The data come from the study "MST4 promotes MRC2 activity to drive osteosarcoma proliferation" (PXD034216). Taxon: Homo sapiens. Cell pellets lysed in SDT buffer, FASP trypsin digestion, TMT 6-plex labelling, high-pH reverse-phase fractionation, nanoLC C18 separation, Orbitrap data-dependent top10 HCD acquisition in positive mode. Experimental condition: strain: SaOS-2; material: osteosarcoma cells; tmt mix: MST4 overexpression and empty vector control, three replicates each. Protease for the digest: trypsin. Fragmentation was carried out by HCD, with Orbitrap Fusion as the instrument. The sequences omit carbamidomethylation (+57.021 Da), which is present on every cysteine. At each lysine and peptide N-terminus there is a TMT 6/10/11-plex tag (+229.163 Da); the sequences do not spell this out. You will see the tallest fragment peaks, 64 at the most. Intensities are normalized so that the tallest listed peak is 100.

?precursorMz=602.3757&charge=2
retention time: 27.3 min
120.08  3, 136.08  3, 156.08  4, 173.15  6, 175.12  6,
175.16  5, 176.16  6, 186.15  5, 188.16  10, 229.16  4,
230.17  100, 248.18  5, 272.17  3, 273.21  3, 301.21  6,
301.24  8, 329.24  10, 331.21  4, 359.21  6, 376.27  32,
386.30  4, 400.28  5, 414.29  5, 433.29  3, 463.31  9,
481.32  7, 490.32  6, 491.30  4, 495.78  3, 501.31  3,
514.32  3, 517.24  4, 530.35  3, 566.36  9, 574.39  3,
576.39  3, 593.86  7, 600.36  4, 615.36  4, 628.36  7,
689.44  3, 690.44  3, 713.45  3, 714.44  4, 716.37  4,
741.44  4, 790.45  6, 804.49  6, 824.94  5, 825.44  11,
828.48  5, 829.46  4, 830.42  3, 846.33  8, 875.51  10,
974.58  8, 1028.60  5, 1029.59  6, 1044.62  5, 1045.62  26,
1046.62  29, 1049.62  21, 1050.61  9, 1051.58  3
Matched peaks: y1 at 376.27; y2 at 463.31; y3 at 576.39; y4 at 690.44; y6 at 875.51; b1 at 329.24; b2 at 400.28; b3 at 514.32; b4 at 628.36; b5 at 741.44; b6 at 828.48; a1 at 301.24; a4 at 600.36; a5 at 713.45; p-NH3^2+ at 593.86; whole tag at 230.17
Match: VANNISK 99%
Modified residues: only the fixed ones; Chemical formula: C47[13C]8H96N12[15N]2O15; Calculated mass: 1202.7389 Da; Share of listed intensity explained: 41%; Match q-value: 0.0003; Protein: WD repeat-containing protein 19 (WDR19, Q8NEZ3); Protein's organism: Homo sapiens; Measured neutral mass: 1202.737 Da; Residues whose order the peaks leave open: none